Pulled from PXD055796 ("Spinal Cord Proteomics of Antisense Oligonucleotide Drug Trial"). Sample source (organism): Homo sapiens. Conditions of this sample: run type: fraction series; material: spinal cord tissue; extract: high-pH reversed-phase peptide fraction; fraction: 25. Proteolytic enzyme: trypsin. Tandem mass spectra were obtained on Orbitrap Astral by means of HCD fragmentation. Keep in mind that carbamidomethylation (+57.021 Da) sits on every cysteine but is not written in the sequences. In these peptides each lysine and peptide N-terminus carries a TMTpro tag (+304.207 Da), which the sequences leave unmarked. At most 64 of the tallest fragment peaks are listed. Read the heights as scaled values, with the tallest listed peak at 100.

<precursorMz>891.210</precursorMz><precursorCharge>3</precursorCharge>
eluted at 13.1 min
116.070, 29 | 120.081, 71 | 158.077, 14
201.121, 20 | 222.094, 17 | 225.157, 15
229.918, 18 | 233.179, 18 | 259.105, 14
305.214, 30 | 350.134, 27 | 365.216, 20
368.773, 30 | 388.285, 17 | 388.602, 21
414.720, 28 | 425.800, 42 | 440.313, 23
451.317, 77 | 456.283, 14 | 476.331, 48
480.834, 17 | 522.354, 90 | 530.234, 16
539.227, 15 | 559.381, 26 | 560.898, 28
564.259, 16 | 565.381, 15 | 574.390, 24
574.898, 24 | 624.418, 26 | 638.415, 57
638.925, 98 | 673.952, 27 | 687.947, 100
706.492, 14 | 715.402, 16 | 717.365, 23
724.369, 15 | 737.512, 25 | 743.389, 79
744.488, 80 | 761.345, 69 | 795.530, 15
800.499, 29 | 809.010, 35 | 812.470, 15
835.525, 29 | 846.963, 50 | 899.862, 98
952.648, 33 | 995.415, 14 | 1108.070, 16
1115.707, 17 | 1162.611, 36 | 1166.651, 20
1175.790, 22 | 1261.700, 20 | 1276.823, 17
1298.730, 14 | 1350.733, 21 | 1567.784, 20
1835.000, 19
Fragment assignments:
ion	m/z
b7(2+)	687.947
y2	522.354
b8(2+)	744.488
y1	451.317
b6(2+)	638.415
b3(2+)	476.331
b2(2+)	425.800
b9(2+)	809.010
cleaved tag	305.214
b9-NH3(2+)	800.499
y5	835.525
internal-EYG	350.134
b1	737.512
b5(2+)	574.390
y12(2+)	812.470
b5-H2O(2+)	565.381
Match: KLTPVQVLEYGEAIAK
Reliability: very strong
Modified residues: only the fixed ones; Molecular formula: C105[13C]21H210N22[15N]6O33; Theoretical neutral mass: 2670.6142 Da; Protein match: Sorbin and SH3 domain-containing protein 1 (SORBS1, Q9BX66); Protein's organism: Homo sapiens; Measured neutral mass: 2670.608 Da; Residues whose order the peaks leave open: Y10-G11, E12-I14